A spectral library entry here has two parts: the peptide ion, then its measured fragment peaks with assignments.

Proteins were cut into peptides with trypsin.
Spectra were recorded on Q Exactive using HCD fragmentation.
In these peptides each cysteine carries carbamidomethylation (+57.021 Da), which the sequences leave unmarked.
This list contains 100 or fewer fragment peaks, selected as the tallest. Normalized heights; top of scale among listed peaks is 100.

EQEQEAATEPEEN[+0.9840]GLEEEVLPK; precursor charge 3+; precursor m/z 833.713
(1483.724, 31) [y13]
(1403.715, 4)
(1386.662, 10) [y12]
(1257.630, 31) [y11]
(1240.576, 16)
(1239.607, 9) [y11-18]
(1222.556, 4)
(1130.591, 9)
(1129.574, 29)
(1128.586, 51) [y10]
(1127.485, 8)
(1109.482, 4)
(1028.411, 10)
(1016.425, 14) [b9]
(1014.534, 9)
(1013.567, 19) [y9]
(999.407, 16) [b9-17]
(998.415, 13) [b9-18]
(956.531, 11) [y8]
(927.375, 5)
(901.376, 3)
(899.374, 4)
(887.380, 13) [b8]
(885.421, 8)
(881.358, 8)
(869.367, 18) [b8-18]
(843.453, 26) [y7]
(816.406, 9)
(815.411, 5)
(786.329, 19) [b7]
(772.341, 12)
(768.312, 5) [b7-18]
(759.328, 4)
(758.329, 4) [a7]
(742.363, 75) [y13(2+)]
(741.313, 8)
(734.378, 8)
(733.362, 20) [y13-18(2+)]
(715.284, 16) [b6]
(714.405, 19) [y6]
(697.271, 14) [b6-18]
(673.279, 4)
(644.257, 10) [b5]
(641.274, 4)
(630.290, 7)
(629.308, 4) [y11(2+)]
(626.242, 19) [b5-18]
(620.353, 4)
(613.262, 4)
(612.267, 4)
(569.228, 4)
(528.196, 8) [internal PEEN[+0.9840]G]
(526.216, 5)
(516.282, 8)
(515.211, 4) [b4]
(499.259, 9)
(498.272, 4) [y9-18(2+)]
(497.202, 13) [b4-18]
(484.207, 4)
(471.176, 16) [internal PEEN[+0.9840]]
(458.192, 4) [internal EQEA]
(456.320, 5) [y4]
(440.181, 8)
(435.188, 9)
(387.155, 13) [b3]
(386.169, 9) [internal QEQ]
(369.139, 19) [b3-18]
(357.250, 27) [y3]
(356.146, 36) [internal EPE]
(355.162, 4)
(338.138, 3) [internal EPE-18]
(329.149, 10) [internal QEA]
(328.152, 4) [internal TEP]
(301.508, 19)
(284.125, 4)
(259.092, 7) [internal EE]
(258.109, 31) [b2]
(244.166, 100) [y2]
(244.137, 3)
(241.082, 12) [b2-17]
(240.098, 30) [b2-18]
(231.097, 7) [internal TE]
(230.114, 5) [a2]
(227.103, 52) [internal EP]
(226.156, 13) [y2-18]
(226.119, 4)
(213.088, 12) [internal TE-18]
(212.103, 8)
(209.092, 4) [internal EP-18]
(199.108, 27) [internal EP-28]
(187.145, 4)
(175.119, 4)
(155.082, 4)
(147.114, 15) [y1]
(147.076, 4)
(136.077, 4)
(129.102, 10) [y1-18]
(120.081, 4)
(102.055, 32) [a1]
(101.071, 5) [imm(Q)]
Estimated confidence: 0.98

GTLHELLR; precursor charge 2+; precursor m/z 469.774
(844.465, 6)
(825.439, 4)
(800.508, 5)
(789.440, 7)
(781.471, 4)
(780.478, 10) [y6]
(754.399, 6)
(722.413, 2)
(683.358, 6)
(678.380, 4)
(676.326, 5)
(671.319, 2)
(667.390, 46) [y5]
(642.396, 10)
(609.325, 4)
(584.302, 4)
(579.325, 5)
(565.289, 7)
(564.286, 2)
(561.314, 5)
(547.293, 6)
(546.299, 14)
(538.265, 4) [b5]
(530.330, 49) [y4]
(529.307, 5)
(493.269, 2)
(460.773, 12) [prec-18(2+)]
(452.290, 8)
(450.724, 5)
(447.761, 2)
(443.251, 2)
(432.256, 5) [y7-18(2+)]
(430.240, 12)
(413.219, 11)
(410.219, 4)
(409.222, 5) [b4]
(401.287, 15) [y3]
(395.208, 2)
(390.740, 16) [y6(2+)]
(387.272, 2)
(381.225, 7) [a4]
(380.193, 2) [internal LHE]
(377.701, 9)
(370.246, 7)
(365.193, 2)
(360.171, 6)
(358.696, 4)
(353.221, 4)
(342.184, 18)
(334.198, 59) [y5(2+)]
(297.134, 7)
(288.203, 2) [y2]
(271.178, 2) [y2-17]
(269.140, 2)
(267.109, 4) [internal HE]
(260.197, 5)
(257.161, 35)
(254.150, 7) [b3-18]
(252.111, 7)
(251.150, 15) [internal LH]
(244.166, 65) [a3]
(227.175, 4) [internal LL]
(226.155, 7)
(223.156, 12) [internal LH-28]
(215.140, 5) [internal TL]
(213.160, 24)
(209.103, 2)
(201.123, 5)
(199.180, 8) [internal LL-28]
(197.128, 6) [internal TL-18]
(189.087, 5)
(187.144, 5) [internal TL-28]
(185.165, 13)
(185.129, 7)
(183.113, 4)
(175.119, 23) [y1]
(173.129, 6)
(167.082, 14)
(166.061, 2)
(159.091, 2)
(159.076, 7) [b2]
(158.093, 10) [y1-17]
(157.134, 8)
(150.067, 2)
(147.113, 20)
(142.098, 9)
(141.066, 4) [b2-18]
(138.066, 5)
(136.076, 10)
(131.082, 5) [a2]
(130.086, 10)
(129.102, 15)
(122.072, 6)
(120.081, 15)
(116.071, 2)
(115.087, 4)
(113.071, 4)
(110.072, 100) [imm(H)]
(102.056, 13) [imm(E)]
(101.071, 2)
Estimated confidence: 0.99

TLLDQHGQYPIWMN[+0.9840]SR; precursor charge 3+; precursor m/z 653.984
(1252.586, 16) [y10]
(1068.498, 3)
(1067.510, 10) [y8]
(1056.514, 16) [b9]
(1052.520, 6)
(1051.547, 13)
(1050.535, 3)
(1028.502, 3)
(1007.526, 10)
(993.501, 6)
(992.510, 16)
(949.510, 7)
(941.509, 3)
(931.495, 10)
(914.399, 3)
(908.464, 17)
(904.435, 44) [y7]
(893.458, 13) [b8]
(878.486, 6)
(873.411, 21) [y14(2+)]
(869.437, 6)
(860.455, 15)
(855.416, 3)
(842.379, 9)
(837.431, 11)
(814.390, 4)
(811.934, 8)
(809.245, 3)
(807.386, 10) [y6]
(794.440, 15)
(793.446, 5)
(792.433, 16)
(766.420, 6)
(750.841, 6) [y12-17(2+)]
(737.419, 7)
(720.411, 6)
(695.820, 5)
(694.298, 49) [y5]
(679.316, 8)
(649.223, 6)
(636.312, 15)
(624.307, 6)
(508.222, 14) [y4]
(496.764, 3)
(494.236, 3) [internal LDQH]
(480.281, 8)
(466.244, 6)
(452.723, 7) [y7(2+)]
(401.181, 11)
(377.180, 8) [y3]
(339.140, 4) [y5-17(2+)]
(317.219, 3)
(311.118, 3)
(302.135, 8)
(301.487, 4)
(300.192, 3)
(299.208, 6)
(286.155, 3)
(284.124, 13)
(277.155, 6)
(272.171, 3)
(262.151, 45) [y2]
(261.124, 3) [internal YP]
(249.160, 6)
(229.118, 7) [internal LD]
(227.176, 6) [internal LL]
(227.139, 8)
(216.097, 3)
(215.139, 36) [b2]
(213.160, 7)
(211.144, 6) [internal PI]
(201.123, 11) [internal LD-28]
(199.181, 10) [internal LL-28]
(197.128, 9) [b2-18]
(195.089, 5) [internal HG]
(189.160, 8)
(187.164, 3)
(187.144, 100) [a2]
(185.165, 8)
(183.150, 18) [internal PI-28]
(175.120, 10) [y1]
(173.128, 7)
(171.113, 6)
(169.134, 10)
(159.092, 19) [imm(W)]
(159.077, 9)
(156.077, 6)
(147.113, 13)
(143.118, 7)
(136.076, 55) [imm(Y)]
(133.043, 12)
(131.082, 7)
(130.087, 8)
(130.066, 3)
(129.103, 13)
(127.087, 8)
(120.081, 78)
(110.072, 18) [imm(H)]
(102.056, 7)
(101.072, 15) [imm(Q)]
Estimated confidence: 0.99